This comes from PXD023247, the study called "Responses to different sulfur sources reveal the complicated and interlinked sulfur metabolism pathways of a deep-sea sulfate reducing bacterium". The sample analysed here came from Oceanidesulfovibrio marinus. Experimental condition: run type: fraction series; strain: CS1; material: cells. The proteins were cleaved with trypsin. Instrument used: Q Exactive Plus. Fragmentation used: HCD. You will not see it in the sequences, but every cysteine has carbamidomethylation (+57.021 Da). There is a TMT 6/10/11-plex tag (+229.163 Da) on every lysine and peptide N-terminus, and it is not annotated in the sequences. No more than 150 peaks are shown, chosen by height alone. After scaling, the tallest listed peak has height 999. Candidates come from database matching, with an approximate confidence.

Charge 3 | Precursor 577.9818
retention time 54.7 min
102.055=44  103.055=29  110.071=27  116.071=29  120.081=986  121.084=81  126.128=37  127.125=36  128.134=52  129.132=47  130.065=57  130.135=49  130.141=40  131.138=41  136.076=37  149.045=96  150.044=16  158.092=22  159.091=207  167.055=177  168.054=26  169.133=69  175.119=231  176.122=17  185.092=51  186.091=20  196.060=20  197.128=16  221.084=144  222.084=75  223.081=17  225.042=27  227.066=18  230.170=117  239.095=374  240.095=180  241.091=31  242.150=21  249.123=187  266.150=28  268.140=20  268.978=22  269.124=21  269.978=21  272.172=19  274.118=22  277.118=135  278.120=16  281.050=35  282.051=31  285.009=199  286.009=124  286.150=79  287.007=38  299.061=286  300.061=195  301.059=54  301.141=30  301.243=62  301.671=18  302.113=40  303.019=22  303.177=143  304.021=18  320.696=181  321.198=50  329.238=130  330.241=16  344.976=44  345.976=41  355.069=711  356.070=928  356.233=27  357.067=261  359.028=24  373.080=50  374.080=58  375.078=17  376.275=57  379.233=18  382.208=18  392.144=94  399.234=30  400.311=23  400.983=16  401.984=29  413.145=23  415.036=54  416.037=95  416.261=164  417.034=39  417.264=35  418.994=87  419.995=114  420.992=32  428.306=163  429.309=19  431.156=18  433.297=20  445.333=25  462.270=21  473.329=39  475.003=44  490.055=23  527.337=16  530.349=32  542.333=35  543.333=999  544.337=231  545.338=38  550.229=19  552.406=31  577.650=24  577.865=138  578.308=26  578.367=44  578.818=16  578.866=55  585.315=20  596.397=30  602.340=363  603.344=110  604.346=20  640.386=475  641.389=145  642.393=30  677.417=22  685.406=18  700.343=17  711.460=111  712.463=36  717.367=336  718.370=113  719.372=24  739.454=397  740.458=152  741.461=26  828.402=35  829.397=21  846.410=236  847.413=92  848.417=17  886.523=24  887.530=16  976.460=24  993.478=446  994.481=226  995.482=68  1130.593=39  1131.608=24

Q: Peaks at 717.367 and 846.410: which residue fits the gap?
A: The gap comes to 129.043. The residue that fits is glutamate (E), residue mass 129.043.

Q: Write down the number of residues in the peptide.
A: Its length is 12 residues.

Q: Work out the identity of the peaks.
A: 175.119 y1, 303.177 y2, 416.261 y3, 602.340 y4, 301.671 y4++, 717.367 y5, 846.410 y6, 993.478 y7, 329.238 b1, 428.306 b2, 543.333 b3, 640.386 b4, 739.454 b5, 886.523 b6, 1130.593 b8, 158.092 y1-NH3, 286.150 y2-NH3, 399.234 y3-NH3, 585.315 y4-NH3, 700.343 y5-NH3, 828.402 y6-H2O, 976.460 y7-NH3, 301.243 a1, 400.311 a2, 711.460 a5, 169.133 PV-CO internal, 197.128 PV internal, 242.150 LQ internal, 249.123 FE-CO internal, 274.118 DW-CO internal, 277.118 FE internal, 302.113 DW internal, 392.144 FED internal, 413.145 EDW-H2O internal, 431.156 EDW internal, 102.055 immonium E, 120.081 immonium F, 159.091 immonium W, 230.170 intact tag, 126.128 reporter, 127.125 reporter, 128.134 reporter, 129.132 reporter, 130.135 reporter, 130.141 reporter, 131.138 reporter, 121.084 immonium F 13C, 176.122 y1 13C, 278.120 FE internal 13C, 330.241 b1 13C, 417.264 y3 13C, 429.309 b2 13C, 544.337 b3 13C, 545.338 b3 13C2, 603.344 y4 13C, 604.346 y4 13C2, 641.389 b4 13C, 642.393 b4 13C2, 712.463 a5 13C, 718.370 y5 13C, 719.372 y5 13C2, 740.458 b5 13C, 741.461 b5 13C2, 847.413 y6 13C, 848.417 y6 13C2, 887.530 b6 13C, 994.481 y7 13C, 995.482 y7 13C2

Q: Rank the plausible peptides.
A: VVDPVFEDWLQR - almost certain

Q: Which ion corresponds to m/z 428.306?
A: The signal at m/z 428.306 corresponds to b2, namely the first 2 residues (VV), charge 1+.

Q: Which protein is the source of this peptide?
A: MarR family transcriptional regulator (E8L03_18875, A0ABX6NMK1), residues 406 to 417 (shared; other genes: 1).